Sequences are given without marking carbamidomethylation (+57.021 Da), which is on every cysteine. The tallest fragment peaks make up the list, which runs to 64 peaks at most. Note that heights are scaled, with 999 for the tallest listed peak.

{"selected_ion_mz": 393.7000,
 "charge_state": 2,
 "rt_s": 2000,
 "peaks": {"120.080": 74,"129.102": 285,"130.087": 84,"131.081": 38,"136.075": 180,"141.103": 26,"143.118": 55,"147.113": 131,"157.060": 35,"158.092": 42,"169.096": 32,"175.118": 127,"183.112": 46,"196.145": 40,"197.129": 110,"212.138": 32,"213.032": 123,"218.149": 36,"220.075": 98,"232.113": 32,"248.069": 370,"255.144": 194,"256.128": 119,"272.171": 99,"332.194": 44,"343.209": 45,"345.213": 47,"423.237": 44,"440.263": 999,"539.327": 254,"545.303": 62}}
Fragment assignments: int PA-CO = 141.103, y1-NH3 = 158.092, int PA = 169.096, y1 = 175.118, int VP = 197.129, a2 = 220.075, b2 = 248.069, y2-NH3 = 255.144, y2 = 272.171, y3 = 343.209, y4-NH3 = 423.237, y4 = 440.263, y5 = 539.327
Proposed peptide: SCVPAPR
Match confidence: 0.99
Modifications: only the fixed ones; Intensity explained: 62%; Backbone bonds with an ion: 5 of 6; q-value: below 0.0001; Protein's organism: Rattus norvegicus; Neutral mass: 785.385 Da; Order not shown by the fragments: S1-C2

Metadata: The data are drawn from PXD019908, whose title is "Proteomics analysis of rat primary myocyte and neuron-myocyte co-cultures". The sample derives from Rattus norvegicus. The digestion used trypsin. Note that the instrument was Q Exactive.